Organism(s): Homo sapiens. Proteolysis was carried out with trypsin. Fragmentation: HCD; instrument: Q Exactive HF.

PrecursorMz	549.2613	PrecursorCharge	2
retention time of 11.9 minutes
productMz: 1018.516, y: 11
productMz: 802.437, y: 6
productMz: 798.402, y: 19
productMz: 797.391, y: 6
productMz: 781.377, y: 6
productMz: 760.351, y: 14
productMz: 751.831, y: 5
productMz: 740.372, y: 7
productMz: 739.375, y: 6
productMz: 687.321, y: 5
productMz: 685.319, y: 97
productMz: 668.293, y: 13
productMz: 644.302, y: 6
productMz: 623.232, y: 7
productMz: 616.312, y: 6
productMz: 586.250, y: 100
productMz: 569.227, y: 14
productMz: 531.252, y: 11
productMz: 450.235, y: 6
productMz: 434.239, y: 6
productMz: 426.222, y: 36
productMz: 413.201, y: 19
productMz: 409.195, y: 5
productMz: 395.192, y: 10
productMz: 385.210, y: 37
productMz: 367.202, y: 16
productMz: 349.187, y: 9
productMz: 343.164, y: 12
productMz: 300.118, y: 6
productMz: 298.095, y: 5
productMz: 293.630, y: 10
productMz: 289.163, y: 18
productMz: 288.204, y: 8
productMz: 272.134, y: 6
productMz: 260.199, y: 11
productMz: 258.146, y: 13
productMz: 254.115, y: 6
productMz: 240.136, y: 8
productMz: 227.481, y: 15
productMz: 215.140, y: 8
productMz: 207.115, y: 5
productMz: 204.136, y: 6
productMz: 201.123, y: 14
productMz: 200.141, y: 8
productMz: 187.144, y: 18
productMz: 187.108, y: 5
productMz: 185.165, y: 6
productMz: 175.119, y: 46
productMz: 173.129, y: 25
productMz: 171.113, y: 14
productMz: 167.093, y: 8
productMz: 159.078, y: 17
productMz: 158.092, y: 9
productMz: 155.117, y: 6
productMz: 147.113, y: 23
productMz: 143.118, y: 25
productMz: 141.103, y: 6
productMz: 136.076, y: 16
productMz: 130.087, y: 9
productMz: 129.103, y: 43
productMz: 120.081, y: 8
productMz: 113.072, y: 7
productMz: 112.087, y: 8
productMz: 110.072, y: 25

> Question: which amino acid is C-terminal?
R (arginine).

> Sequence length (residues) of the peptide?
9 amino acid residues.

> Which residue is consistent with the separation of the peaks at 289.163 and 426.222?
The step is 137.059; histidine (H) has residue mass 137.059 and matches it.

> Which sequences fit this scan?
(-17.03)-QSTIVC(+57.02)HNR
Conf.: 99%

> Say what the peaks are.
586.25 y4+, 685.32 y5+, 175.12 y1+, 385.21 a4+, 426.22 y3+, 110.07 H immonium, 798.40 y6+, 413.20 b4+, 289.16 y2+, 187.14 TI-CO internal, 569.23 y4-NH3+, 668.29 y5-NH3+, 343.16 y5++, 395.19 b4-H2O+, 293.63 y4++, 158.09 y1-NH3+, 112.09 R-NH3 immonium, 215.14 TI internal, 300.12 b3+, 450.24 y7++, 272.13 y2-NH3+, 781.38 y6-NH3+, 298.10 C(+57.02)H internal, 409.20 y3-NH3+

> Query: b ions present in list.
b3 and b4.

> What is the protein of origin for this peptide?
DNA damage-binding protein 1 (DDB1, Q16531), residues 255 to 263.